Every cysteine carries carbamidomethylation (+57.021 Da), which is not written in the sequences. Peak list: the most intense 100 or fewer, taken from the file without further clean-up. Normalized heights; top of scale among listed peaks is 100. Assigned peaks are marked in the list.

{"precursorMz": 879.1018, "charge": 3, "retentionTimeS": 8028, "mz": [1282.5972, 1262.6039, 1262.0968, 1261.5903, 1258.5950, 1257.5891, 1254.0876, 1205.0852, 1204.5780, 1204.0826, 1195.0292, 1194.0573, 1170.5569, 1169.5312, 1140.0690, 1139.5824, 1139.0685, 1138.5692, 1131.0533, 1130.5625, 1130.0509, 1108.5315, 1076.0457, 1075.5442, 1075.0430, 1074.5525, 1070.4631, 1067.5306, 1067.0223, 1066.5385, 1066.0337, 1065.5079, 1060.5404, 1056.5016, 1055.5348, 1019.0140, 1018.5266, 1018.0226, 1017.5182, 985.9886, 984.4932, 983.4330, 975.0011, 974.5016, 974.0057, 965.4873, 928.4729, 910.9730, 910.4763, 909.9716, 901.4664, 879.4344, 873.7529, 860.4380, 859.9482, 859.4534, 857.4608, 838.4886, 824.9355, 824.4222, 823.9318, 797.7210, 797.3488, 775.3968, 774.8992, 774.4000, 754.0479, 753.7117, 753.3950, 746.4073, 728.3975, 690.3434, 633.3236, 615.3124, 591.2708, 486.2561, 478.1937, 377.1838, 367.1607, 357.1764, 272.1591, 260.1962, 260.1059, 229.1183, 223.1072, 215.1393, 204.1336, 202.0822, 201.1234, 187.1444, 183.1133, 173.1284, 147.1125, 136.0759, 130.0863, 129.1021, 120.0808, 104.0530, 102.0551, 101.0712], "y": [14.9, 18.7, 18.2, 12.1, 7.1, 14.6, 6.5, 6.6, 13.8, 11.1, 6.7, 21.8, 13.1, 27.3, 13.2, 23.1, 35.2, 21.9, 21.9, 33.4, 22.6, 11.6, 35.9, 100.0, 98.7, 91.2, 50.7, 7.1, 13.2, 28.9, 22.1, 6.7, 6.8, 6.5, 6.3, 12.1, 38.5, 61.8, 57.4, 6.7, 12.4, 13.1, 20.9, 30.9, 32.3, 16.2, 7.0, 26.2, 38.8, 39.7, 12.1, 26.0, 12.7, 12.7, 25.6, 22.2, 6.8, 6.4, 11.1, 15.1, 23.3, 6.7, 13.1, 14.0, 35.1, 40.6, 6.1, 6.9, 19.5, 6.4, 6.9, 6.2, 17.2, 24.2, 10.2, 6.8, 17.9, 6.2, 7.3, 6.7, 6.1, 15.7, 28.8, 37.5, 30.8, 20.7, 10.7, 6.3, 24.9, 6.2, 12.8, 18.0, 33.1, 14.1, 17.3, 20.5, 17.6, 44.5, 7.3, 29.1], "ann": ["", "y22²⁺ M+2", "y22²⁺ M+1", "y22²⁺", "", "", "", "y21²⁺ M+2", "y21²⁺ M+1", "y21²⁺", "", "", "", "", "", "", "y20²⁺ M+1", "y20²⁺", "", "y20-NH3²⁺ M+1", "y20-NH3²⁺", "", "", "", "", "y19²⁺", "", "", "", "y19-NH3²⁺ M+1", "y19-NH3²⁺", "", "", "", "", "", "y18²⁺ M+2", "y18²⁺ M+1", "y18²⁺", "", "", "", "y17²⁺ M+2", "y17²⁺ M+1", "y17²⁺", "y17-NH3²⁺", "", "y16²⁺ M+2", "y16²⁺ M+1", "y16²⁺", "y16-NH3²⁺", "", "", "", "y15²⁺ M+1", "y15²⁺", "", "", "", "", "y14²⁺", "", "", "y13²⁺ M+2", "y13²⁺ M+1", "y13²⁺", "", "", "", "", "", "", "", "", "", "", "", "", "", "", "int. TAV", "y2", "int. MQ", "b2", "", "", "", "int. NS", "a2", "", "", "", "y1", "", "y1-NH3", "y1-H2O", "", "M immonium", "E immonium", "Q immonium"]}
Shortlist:
- LDMQNSQTAVSLRELEEENTSLK: confident
Molecular formula: C108H183N31O43S
Theoretical neutral mass: 2634.2807 Da
Bonds covered: 12 of 22
Organism: Homo sapiens
Measured neutral mass: 2634.284 Da

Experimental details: Species of origin: Homo sapiens. Conditions of this sample: method: Q Exactive, LC-MS/MS. The enzyme used for digestion was trypsin. Which fragmentation method? HCD.